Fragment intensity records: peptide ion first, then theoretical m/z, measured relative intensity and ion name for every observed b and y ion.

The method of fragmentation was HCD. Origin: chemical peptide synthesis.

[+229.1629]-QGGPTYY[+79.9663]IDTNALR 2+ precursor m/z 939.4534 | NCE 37
175.119 50.0 "y1"; 288.203 9.0 "y2"; 358.229 55.0 "b1"; 359.240 13.0 "y3"; 415.250 28.0 "b2";
472.272 31.0 "b3"; 473.283 12.0 "y4"; 569.324 3.0 "b4"; 574.331 100.0 "y5"; 670.372 18.0 "b5";
689.358 10.0 "y6"; 802.442 5.0 "y7"; 833.435 24.0 "b6"; 1045.471 6.0 "y8"; 1076.465 12.0 "b7";
1189.549 4.0 "b8"; 1208.535 4.0 "y9"; 1304.576 14.0 "b9"; 1406.635 7.0 "y11"; 1463.657 4.0 "y12";
1520.678 16.0 "y13"; 1703.788 5.0 "b13"

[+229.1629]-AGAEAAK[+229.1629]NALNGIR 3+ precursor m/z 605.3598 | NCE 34
175.119 100.0 "y1"; 288.203 6.0 "y2"; 301.207 25.0 "b1"; 345.224 11.0 "y3"; 358.229 10.0 "b2";
429.266 15.0 "b3"; 459.267 11.0 "y4"; 529.324 48.0 "b7++"; 557.848 8.0 "y8++"; 558.308 45.0 "b4";
572.352 17.0 "y5"; 586.345 64.0 "b8++"; 593.367 15.0 "y9++"; 621.864 82.0 "b9++"; 628.885 60.0 "y10++";
643.389 11.0 "y6"; 678.406 46.0 "b10++"; 693.407 14.0 "y11++"; 700.383 8.0 "b6"; 728.925 10.0 "y12++";
735.427 60.0 "b11++"; 757.432 66.0 "y7"; 763.938 84.0 "b12++"; 820.480 76.0 "b13++"

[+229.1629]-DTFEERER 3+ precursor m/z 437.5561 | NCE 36
175.119 58.0 "y1"; 230.635 36.0 "y3++"; 295.156 100.0 "y4++"; 304.162 23.0 "y2"; 345.197 44.0 "b1";
359.678 3.0 "y5++"; 433.212 14.0 "y6++"; 446.245 86.0 "b2"; 483.736 76.0 "y7++"; 504.253 11.0 "b6++";
568.775 8.0 "b7++"; 593.313 42.0 "b3"; 718.348 4.0 "y5"; 722.356 33.0 "b4"; 851.398 4.0 "b5"

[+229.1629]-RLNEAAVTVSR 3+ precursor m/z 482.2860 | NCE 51
175.119 100.0 "y1"; 193.639 20.0 "b1++"; 250.181 2.0 "b2++"; 262.151 30.0 "y2"; 307.203 15.0 "b3++";
361.219 15.0 "y3"; 371.724 60.0 "b4++"; 386.271 11.0 "b1"; 407.243 51.0 "b5++"; 442.761 32.0 "b6++";
462.267 36.0 "y4"; 492.295 3.0 "b7++"; 499.355 7.0 "b2"; 561.336 14.0 "y5"; 613.398 8.0 "b3";
632.373 16.0 "y6"; 703.410 7.0 "y7"; 742.441 24.0 "b4"; 813.478 17.0 "b5"; 884.515 18.0 "b6";
946.495 2.0 "y9"